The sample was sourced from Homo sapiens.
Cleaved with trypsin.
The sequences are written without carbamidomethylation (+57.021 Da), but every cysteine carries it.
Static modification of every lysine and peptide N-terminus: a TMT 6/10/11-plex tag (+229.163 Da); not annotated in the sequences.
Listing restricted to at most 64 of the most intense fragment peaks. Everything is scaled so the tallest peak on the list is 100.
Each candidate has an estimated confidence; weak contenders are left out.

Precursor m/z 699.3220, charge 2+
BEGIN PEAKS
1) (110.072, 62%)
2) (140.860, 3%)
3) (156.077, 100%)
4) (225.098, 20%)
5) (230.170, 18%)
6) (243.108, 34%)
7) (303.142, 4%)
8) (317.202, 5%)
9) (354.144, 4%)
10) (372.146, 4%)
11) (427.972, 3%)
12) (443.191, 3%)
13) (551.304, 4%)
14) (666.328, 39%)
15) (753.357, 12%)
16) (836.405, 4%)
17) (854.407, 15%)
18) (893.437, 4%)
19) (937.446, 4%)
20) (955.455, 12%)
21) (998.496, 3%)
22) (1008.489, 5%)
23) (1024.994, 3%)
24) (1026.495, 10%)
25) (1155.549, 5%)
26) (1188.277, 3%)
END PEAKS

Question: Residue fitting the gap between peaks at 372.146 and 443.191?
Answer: For a gap of 71.045, the match is alanine (A), with residue mass 71.037.

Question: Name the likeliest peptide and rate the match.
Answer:
- SSFDSTTAESH (confidence 0.99)

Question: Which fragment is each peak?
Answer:
110.072: imm. H
156.077: y1
225.098: y2-H2O
230.170: tag ion
243.108: y2
317.202: b1
354.144: y3-H2O
372.146: y3
443.191: y4
551.304: b3
666.328: b4
753.357: b5
836.405: b6-H2O
854.407: b6
937.446: b7-H2O
955.455: b7
998.496: a8
1008.489: b8-H2O
1026.495: b8

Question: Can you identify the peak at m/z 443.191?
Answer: Assignment for m/z 443.191: y4, i.e. the last 4 residues (AESH), charge 1+.

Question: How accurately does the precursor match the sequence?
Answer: A theoretical m/z of 699.3227 puts the error at -1.1 ppm.

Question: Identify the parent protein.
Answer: 5'-AMP-activated protein kinase catalytic subunit alpha-2 (PRKAA2, P54646), residues 500 to 510.

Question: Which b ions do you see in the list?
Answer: b1, b3, b4, b5, b6, b7 and b8.